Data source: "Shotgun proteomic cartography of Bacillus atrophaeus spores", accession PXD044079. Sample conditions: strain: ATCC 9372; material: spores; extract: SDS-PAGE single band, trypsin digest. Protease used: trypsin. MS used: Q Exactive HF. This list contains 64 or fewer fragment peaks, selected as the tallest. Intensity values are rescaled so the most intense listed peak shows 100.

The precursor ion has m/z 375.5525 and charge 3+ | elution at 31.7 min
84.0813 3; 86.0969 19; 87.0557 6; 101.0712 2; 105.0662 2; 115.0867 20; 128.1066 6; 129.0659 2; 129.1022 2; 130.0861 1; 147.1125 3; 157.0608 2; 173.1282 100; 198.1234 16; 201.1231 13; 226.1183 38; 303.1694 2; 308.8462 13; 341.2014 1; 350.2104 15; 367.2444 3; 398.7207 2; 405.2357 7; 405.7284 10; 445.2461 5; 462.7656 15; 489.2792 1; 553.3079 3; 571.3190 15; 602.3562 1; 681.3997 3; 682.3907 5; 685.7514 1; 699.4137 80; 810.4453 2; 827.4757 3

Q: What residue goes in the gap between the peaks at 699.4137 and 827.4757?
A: The separation is 128.0620, consistent with glutamine (Q) at residue mass 128.0586.

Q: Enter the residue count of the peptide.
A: Residue count: 10.

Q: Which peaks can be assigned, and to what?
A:
84.0813 imm(K-NH3)
86.0969 imm(L/I)
101.0712 imm(Q)
129.1022 y1-H2O
130.0861 y1-NH3
147.1125 y1
173.1282 a2
198.1234 internal PQ-CO
201.1231 b2
226.1183 internal PQ
308.8462 y8+++
341.2014 y6-H2O++
350.2104 y6++
367.2444 internal PIR
405.2357 y7-H2O++
405.7284 y7-NH3++
462.7656 y8++
489.2792 y4
553.3079 internal PIRGE
602.3562 y5
681.3997 y6-H2O
682.3907 y6-NH3
699.4137 y6
810.4453 y7-NH3
827.4757 y7

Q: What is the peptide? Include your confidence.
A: SIPQPIRGEK
Certainty: 99%